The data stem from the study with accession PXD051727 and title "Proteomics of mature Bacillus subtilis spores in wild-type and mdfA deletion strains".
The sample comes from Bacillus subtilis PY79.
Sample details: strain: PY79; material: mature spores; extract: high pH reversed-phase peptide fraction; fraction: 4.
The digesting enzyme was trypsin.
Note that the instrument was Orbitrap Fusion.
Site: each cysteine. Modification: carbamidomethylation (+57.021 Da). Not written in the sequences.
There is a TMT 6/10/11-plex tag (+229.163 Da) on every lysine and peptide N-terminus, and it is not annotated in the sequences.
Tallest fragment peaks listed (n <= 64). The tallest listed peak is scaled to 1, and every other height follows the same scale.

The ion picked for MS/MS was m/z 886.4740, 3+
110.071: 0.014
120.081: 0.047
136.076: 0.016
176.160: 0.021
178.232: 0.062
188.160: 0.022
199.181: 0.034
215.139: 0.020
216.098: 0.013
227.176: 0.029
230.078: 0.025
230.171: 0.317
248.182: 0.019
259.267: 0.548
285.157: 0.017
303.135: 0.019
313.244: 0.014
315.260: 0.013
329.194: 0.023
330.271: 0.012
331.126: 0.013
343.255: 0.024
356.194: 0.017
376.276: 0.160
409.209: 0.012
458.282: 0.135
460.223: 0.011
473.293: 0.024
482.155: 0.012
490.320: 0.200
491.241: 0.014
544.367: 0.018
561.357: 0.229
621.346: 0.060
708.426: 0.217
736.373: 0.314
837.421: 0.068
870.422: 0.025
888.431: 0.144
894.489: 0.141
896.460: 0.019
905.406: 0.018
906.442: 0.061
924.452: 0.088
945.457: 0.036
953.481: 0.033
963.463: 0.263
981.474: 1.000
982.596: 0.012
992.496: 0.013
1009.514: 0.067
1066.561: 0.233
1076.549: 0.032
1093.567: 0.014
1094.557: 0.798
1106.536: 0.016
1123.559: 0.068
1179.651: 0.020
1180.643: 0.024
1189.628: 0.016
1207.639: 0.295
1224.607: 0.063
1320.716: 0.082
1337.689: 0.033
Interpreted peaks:
- imm. F, 120.08
- imm. Y, 136.08
- internal LL-CO, 199.18
- internal LT, 215.14
- internal TN, 216.10
- internal LL, 227.18
- internal ND, 230.08
- cleaved tag, 230.17
- a1, 315.26
- internal TND, 331.13
- b1, 343.26
- y1, 376.28
- b2, 458.28
- y2-NH3, 473.29
- y2, 490.32
- y3, 561.36
- b3, 621.35
- y4, 708.43
- b4, 736.37
- b5, 837.42
- y6, 894.49
- a6, 896.46
- b6-H2O, 906.44
- b6, 924.45
- a7, 953.48
- b7-H2O, 963.46
- b7, 981.47
- y7-NH3, 992.50
- y7, 1009.51
- a8, 1066.56
- b8-H2O, 1076.55
- b8, 1094.56
- y8-NH3, 1106.54
- y8, 1123.56
- a9, 1179.65
- b9-H2O, 1189.63
- b9, 1207.64
- y9, 1224.61
- b10, 1320.72
- y10, 1337.69
ID: LDYDTSGLLLLTNDGEFANK
Assignment confidence: 99%
Alternatives: -
Formula: C113[13C]8H191N25[15N]2O39; Theoretical neutral mass: 2656.4002 Da; Error: +0.0 ppm; Cleavages seen: 18 of 19; Source protein: Ribosomal large subunit pseudouridine synthase B (rluB, P35159); Protein positions: 101-120; Taxon: Bacillus subtilis; Order not shown by the fragments: G15-E16